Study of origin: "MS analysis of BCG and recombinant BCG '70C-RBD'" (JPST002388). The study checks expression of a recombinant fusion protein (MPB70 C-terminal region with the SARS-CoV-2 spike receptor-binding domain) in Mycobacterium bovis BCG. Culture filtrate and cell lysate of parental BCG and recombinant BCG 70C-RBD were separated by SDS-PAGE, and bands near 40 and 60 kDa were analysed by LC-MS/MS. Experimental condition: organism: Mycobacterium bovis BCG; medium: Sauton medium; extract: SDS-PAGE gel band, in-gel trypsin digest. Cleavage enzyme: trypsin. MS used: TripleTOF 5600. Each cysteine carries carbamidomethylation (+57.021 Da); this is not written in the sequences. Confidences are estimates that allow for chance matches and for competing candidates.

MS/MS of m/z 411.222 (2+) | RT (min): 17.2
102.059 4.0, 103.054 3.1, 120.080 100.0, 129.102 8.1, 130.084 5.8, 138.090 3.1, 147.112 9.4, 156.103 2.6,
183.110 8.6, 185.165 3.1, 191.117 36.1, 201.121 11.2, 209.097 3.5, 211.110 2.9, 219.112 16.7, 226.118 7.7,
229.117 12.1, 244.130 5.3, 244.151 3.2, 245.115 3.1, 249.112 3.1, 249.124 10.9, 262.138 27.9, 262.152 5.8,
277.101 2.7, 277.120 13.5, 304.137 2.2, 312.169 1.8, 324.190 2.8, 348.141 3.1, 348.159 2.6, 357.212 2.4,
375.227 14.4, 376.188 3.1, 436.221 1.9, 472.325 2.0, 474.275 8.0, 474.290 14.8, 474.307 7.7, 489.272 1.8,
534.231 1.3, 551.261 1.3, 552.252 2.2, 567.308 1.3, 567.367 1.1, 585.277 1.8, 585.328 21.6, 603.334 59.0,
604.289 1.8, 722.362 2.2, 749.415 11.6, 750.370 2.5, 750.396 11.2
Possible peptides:
1) AFEVLDK - near certain, 99%
Modified residues: none
Chemical formula: C38H60N8O12
Matched intensity: 73%
Neutral mass: 820.429 Da
Order not fixed by the main ion series: none
Assigned peaks:
F immonium 120.080
y1-H2O 129.102
y1-NH3 130.084
y1 147.112
a2 191.117
internal EV-CO 201.121
b2 219.112
internal EV 229.117
y2-H2O 244.130
y2-NH3 245.115
y2 262.138
b3 348.159
y3-H2O 357.212
y3 375.227
internal FEV 376.188
y4 474.290
internal FEVL 489.272
y5-H2O 585.328
y5 603.334
y6 750.396